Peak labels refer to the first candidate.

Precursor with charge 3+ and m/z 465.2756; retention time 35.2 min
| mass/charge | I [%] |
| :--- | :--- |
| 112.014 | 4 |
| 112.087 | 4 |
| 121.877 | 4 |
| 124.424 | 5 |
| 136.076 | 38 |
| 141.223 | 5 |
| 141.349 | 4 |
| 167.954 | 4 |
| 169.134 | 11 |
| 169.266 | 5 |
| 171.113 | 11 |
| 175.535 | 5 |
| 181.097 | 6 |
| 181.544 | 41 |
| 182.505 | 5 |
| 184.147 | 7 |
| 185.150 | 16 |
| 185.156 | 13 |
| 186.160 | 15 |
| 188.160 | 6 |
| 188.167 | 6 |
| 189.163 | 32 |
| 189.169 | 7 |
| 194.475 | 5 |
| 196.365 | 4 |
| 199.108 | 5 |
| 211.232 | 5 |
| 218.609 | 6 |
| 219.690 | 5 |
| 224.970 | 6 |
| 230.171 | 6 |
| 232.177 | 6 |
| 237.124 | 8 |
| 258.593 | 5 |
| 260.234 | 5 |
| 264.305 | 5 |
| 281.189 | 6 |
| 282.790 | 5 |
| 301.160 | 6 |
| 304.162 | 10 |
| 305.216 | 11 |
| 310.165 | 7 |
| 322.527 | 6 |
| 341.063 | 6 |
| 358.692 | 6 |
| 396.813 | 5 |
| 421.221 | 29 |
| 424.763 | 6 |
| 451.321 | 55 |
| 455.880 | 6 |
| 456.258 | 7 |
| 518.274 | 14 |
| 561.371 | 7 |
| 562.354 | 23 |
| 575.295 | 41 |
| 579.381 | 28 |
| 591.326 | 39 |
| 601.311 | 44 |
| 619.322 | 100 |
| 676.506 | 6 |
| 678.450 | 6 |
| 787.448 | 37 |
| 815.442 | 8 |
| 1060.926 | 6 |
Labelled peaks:
- y1, 451.321
- y2, 579.381
- y3, 678.450
- b3, 421.221
- b4, 518.274
- b5, 619.322
- b5^2, 310.165
- b6^2, 358.692
- b7, 815.442
- y2-H2O, 561.371
- y2-NH3, 562.354
- b5-H2O, 601.311
- b5-H2O^2, 301.160
- a2, 237.124
- a5, 591.326
- a7, 787.448
- int PT-CO, 171.113
- int PT-H2O, 181.097
- int PT, 199.108
- int TRPT, 456.258
- R-NH3 immonium, 112.087
- Y immonium, 136.076
- cleaved tag, 305.216
Interpretation: YTRPTPVQK[+304.2071] [99%]
Modifications: a TMTpro tag on K9
Theoretical neutral mass: 1392.8050 Da
Share of listed intensity explained: 58%
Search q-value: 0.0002
Observed mass: 1392.805 Da

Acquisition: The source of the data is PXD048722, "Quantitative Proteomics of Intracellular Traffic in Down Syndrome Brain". Sample: Mus musculus. Sample details: strain: Ts65Dn x B6C3F1 offspring; material: cerebral cortex synaptic fraction; extract: Triton-insoluble synaptic fraction. Peptides were produced with trypsin as the protease. Mass spectrometer used: Orbitrap Fusion.